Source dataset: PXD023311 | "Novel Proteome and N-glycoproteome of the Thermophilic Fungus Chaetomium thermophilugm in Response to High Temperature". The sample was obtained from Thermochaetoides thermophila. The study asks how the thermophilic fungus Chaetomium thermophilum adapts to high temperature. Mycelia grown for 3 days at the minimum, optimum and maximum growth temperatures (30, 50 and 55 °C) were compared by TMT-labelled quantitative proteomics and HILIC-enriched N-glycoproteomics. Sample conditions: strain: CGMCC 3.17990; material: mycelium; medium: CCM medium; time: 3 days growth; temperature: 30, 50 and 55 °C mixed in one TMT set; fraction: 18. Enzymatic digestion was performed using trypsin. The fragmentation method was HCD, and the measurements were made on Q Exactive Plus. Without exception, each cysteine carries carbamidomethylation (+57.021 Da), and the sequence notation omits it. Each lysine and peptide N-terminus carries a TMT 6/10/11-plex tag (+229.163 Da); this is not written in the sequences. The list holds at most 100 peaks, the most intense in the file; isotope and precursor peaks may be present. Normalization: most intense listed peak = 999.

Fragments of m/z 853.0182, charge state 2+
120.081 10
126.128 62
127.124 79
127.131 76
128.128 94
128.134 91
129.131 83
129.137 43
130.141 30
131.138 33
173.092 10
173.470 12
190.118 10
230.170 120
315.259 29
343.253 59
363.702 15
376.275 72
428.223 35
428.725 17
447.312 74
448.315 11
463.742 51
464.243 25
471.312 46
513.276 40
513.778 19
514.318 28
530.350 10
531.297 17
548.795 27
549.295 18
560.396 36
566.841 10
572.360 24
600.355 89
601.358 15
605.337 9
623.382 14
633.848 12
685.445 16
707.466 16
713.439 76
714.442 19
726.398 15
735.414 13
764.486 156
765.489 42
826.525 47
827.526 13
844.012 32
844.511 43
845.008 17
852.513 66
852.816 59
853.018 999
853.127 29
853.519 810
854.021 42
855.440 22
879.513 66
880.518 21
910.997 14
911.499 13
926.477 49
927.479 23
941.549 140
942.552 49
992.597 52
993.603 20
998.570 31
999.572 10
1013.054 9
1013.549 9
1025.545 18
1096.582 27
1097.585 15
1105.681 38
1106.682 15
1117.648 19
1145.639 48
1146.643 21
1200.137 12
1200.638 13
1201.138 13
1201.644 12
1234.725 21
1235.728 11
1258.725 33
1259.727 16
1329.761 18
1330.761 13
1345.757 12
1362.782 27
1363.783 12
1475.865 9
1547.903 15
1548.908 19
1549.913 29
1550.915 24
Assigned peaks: y1 +K at 376.275, y2 +A at 447.312, y3 +I at 560.396, y4 +F at 707.466, y5 +G at 764.486, y6 +D at 879.513, y7 +L at 992.597, y8 +L at 1105.681, y9 +E at 1234.725, y10 +Q at 1362.782, b1 +L at 343.253, b2 +Q at 471.312, b3 +E at 600.355, b4 +L at 713.439, b5 +L at 826.525, b6 +D at 941.549, b7 +G at 998.570, b8 +F at 1145.639, b9 +I at 1258.725, b10 +A at 1329.761, y10-NH3 at 1345.757, a1 at 315.259, a3 at 572.360, a4 at 685.445, a8 at 1117.648, parent-H2O++ at 844.012, parent-NH3++ at 844.511, parent++ at 853.018, immonium F at 120.081, cleaved tag at 230.170, reporter at 126.128, reporter at 127.124, reporter at 127.131, reporter at 128.128, reporter at 128.134, reporter at 129.131, reporter at 129.137, reporter at 130.141, reporter at 131.138, y2 13C at 448.315, b3 13C at 601.358, b4 13C at 714.442, y5 13C at 765.489, b5 13C at 827.526, parent-NH3++ 13C at 845.008, parent++ 13C at 853.519, parent++ 13C2 at 854.021, y6 13C at 880.518, b6 13C at 942.552, y7 13C at 993.603, b7 13C at 999.572, y8 13C at 1106.682, b8 13C at 1146.643, y9 13C at 1235.728, b9 13C at 1259.727, b10 13C at 1330.761, y10 13C at 1363.783
Best candidate: LQELLDGFIAK - firm, 99%
Mods: only the fixed ones | Elemental formula: C74[13C]8H135N15[15N]2O21 | Mass error: -0.5 ppm | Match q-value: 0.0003 | Protein: Eukaryotic translation initiation factor 5-like protein (CTHT_0024540, G0S5E7) | Residues: 87-97 | Protein's organism: Chaetomium thermophilum | Stretches of unproven order: none